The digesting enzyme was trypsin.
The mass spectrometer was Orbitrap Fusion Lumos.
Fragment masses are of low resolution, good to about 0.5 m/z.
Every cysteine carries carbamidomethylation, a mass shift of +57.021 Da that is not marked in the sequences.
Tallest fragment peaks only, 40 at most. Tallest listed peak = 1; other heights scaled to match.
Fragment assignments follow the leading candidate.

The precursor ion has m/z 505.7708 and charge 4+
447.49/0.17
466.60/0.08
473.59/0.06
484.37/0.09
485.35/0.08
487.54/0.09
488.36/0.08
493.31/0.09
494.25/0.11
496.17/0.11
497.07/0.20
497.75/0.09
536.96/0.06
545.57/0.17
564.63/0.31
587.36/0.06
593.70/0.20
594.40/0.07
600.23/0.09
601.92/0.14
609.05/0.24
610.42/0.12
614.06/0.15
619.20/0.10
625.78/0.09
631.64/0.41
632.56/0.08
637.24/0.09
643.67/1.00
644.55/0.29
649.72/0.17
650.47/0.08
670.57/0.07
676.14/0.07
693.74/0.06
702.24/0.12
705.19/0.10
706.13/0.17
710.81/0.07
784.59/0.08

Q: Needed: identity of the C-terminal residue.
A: K = lysine.

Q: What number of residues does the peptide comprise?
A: 19 residues.

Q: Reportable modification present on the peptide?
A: No, nothing to report.

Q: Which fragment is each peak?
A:
631.64  y18^3+
564.63  y10^2+
447.49  b9^2+
706.13  y13^2+
545.57  b11^2+
484.37  y4
784.59  y7
676.14  b13^2+

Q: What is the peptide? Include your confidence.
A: KGGTEHLGLPVFNSVHEAK
Posterior probability: 99%
Alternative assignments: none found